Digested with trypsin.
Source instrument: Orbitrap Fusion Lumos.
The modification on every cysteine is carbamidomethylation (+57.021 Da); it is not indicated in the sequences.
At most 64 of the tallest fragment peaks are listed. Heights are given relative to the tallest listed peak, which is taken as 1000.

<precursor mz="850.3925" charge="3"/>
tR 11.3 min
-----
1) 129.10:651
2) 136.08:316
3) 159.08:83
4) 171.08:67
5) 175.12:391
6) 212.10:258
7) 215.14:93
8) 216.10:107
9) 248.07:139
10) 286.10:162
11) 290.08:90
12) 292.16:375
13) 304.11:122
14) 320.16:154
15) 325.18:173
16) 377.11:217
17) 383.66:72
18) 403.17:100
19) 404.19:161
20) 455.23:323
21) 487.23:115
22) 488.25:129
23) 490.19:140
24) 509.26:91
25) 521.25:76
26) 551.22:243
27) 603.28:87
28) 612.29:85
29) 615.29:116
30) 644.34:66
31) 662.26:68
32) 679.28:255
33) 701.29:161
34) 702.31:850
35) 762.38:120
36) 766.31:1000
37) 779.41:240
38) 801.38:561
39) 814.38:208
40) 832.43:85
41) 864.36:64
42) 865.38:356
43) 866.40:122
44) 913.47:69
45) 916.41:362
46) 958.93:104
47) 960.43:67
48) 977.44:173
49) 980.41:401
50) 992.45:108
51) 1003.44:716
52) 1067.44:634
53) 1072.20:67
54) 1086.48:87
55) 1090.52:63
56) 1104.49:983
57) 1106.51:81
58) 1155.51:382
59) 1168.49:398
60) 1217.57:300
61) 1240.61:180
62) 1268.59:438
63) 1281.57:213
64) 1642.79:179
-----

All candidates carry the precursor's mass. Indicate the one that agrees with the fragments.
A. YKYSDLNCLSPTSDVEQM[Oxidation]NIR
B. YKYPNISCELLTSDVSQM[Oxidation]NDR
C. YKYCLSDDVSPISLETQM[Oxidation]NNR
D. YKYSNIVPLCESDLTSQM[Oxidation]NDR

Candidate B, YKYPNISCELLTSDVSQM[Oxidation]NDR. b and y ions matched to peaks: 3 for A, 16 for B, 3 for C and 8 for D.

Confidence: very strong
Fragment annotation: 136.08: imm(Y); 175.12: y1; 212.10: PN internal; 215.14: LT internal; 216.10: SQ internal; 248.07: SC internal; 286.10: TSD-18 internal; 290.08: CE internal; 292.16: b2; 304.11: TSD internal; 325.18: PNI internal; 377.11: SCE internal; 383.66: y6^2; 404.19: y3; 455.23: b3; 487.23: y4-64; 488.25: YPNI internal; 490.19: ISCE internal; 551.22: y4; 615.29: y5-64; 662.26: y5-17; 679.28: y5; 701.29: PNISCE internal; 702.31: y6-64; 762.38: b6-17; 766.31: y6; 779.41: b6; 801.38: y7-64; 865.38: y7; 916.41: y8-64; 980.41: y8; 1003.44: y9-64; 1067.44: y9; 1104.49: y10-64; 1155.51: b9; 1168.49: y10; 1217.57: y11-64; 1240.61: a10; 1268.59: b10; 1281.57: y11